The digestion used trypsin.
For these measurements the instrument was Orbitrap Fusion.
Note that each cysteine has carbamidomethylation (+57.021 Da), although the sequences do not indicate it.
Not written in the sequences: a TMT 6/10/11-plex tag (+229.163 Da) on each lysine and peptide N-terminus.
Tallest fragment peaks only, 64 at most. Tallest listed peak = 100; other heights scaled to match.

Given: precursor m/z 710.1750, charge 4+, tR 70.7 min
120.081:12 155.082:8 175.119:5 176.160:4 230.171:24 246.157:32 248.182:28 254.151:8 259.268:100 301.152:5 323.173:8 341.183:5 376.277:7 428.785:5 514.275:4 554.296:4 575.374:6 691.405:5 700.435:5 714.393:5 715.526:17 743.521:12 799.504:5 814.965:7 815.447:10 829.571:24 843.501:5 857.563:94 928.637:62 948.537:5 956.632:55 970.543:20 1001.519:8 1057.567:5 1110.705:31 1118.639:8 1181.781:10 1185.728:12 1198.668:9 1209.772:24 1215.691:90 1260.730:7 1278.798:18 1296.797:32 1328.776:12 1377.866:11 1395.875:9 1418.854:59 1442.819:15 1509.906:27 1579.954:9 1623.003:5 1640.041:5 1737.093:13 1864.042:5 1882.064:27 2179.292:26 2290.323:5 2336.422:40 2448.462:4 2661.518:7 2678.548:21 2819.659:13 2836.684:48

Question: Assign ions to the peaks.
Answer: b4 = 857.563, y9 = 1215.691, a5 = 928.637, b5 = 956.632, b9 = 1296.797, y2 = 246.157, b7 = 1110.705, b11 = 1509.906, y16 = 1882.064, intact tag = 230.171, a4 = 829.571, b8 = 1209.772, b9-H2O = 1278.798, a3 = 715.526, y11 = 1442.819, b3 = 743.521, y10 = 1328.776, b10-H2O = 1377.866, a8 = 1181.781, y9-NH3 = 1198.668, b10 = 1395.875, internal-PG = 155.082, internal-VPG = 254.151, y8 = 1118.639, y13++ = 814.965, y16-H2O = 1864.042, y1 = 175.119, b12 = 1623.003, y6 = 948.537, y4-H2O = 700.435, internal-PGVS = 341.183, internal-SVN = 301.152, internal-PGVSVN = 554.296

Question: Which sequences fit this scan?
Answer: {"KGVNVPGVSVNLPGITEKDAR": "99%"}

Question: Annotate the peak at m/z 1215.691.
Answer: It is y9 at m/z 1215.691: the last 9 residues (PGITEKDAR), charge 1+.